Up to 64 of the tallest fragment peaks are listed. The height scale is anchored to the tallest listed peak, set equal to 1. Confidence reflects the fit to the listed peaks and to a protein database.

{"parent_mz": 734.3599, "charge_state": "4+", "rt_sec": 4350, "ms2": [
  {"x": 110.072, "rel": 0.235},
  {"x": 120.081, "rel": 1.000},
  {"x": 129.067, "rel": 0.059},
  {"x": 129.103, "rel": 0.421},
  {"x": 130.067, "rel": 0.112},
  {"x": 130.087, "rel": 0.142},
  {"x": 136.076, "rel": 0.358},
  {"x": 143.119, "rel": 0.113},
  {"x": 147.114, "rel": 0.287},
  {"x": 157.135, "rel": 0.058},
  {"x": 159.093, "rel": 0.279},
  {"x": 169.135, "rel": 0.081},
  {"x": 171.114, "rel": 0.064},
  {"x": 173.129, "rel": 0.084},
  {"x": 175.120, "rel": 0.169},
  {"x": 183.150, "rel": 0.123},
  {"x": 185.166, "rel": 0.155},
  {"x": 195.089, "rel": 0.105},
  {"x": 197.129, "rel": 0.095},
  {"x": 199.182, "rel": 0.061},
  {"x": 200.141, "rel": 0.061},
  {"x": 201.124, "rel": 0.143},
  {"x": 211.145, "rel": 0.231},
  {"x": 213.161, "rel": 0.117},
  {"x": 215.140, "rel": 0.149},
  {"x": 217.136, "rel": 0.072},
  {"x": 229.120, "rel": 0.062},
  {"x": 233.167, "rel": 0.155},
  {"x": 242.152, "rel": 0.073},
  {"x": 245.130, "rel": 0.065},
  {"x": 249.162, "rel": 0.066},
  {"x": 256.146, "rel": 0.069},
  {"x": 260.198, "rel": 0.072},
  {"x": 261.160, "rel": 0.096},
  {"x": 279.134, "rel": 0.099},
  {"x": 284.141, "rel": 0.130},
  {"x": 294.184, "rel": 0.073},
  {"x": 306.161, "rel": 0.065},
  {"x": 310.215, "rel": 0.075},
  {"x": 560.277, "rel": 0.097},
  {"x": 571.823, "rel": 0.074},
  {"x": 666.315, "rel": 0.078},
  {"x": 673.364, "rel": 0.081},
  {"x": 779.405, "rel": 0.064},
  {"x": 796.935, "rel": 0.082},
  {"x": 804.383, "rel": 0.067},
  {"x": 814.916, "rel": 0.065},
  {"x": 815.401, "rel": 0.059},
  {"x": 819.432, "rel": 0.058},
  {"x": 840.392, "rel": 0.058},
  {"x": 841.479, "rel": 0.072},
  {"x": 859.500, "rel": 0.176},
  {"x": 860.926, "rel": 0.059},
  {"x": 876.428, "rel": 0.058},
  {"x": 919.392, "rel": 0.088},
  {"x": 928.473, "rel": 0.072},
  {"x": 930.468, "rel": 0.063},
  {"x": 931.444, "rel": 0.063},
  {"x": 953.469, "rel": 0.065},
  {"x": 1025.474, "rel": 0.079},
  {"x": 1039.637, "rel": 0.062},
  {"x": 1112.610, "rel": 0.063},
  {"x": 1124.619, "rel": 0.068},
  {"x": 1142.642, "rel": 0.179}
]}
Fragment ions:
ion	m/z
y1 +K	147.114
y18(2+)	953.469
b5	560.277
b6 +I	673.364
b8 +EQ	930.468
y1-18	129.103
y1-17	130.087
y8-64	815.401
b2-64	197.129
b3-64	310.215
immonium H	110.072
immonium Y	136.076
Peptide candidates: {"M[Oxidation]ILDAIEQVGGIYLVTADHGNAEDM[Oxidation]VK": "60%"}
Observed mass: 2933.410 Da

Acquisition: Peptides were produced with trypsin as the protease. Acquired with HCD fragmentation.